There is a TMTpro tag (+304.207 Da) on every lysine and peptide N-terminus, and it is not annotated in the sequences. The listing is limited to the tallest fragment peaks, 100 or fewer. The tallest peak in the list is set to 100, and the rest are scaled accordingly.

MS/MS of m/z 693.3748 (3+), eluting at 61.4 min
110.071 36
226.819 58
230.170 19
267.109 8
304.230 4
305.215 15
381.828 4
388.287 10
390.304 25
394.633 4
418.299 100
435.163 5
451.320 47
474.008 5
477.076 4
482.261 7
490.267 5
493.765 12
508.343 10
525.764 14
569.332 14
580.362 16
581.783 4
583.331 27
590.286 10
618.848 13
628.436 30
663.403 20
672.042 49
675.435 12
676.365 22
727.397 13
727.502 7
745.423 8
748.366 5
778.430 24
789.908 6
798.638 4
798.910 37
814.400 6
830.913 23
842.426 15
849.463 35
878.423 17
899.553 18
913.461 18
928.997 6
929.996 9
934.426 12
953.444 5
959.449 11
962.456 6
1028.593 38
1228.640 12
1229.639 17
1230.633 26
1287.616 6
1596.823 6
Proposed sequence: IPIVGDEHADM[Oxidation]EK (0.99)
Mods: oxidation on M11 | Molecular formula: C78[13C]14H150N18[15N]4O29S | Matched intensity: 70% | Residues the ladder does not order: P2-I3, G5-D6
Identified fragments: y1+ +K (451.320), y2+ +E (580.362), y3+ +M[Oxidation] (727.397), y4+ +D (842.426), y5+ +A (913.461), y6++ +H (525.764), y7++ +E (590.286), y12++ (830.913), b1+ +I (418.299), b3+ +PI (628.436), b4+ +V (727.502), b6+ +GD (899.553), b7+ +E (1028.593), b8++ +H (583.331), b9++ +A (618.848), b10++ +D (676.365), b12++ +M[Oxidation]E (814.400), y3-CH4SO+ (663.403), y4-CH4SO+ (778.430), y5-CH4SO+ (849.463), y6-CH4SO++ (493.765), y9-CH4SO+ (1287.616), y12-CH4SO+ (1596.823), y12-CH4SO++ (798.910), a1+ (390.304), p-CH4SO+++ (672.042), internal EH (267.109), internal PIVGD (482.261), imm(H) (110.071), whole tag (305.215)

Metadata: Protease for the digest: trypsin. Mass spectrometer: Orbitrap Fusion Lumos.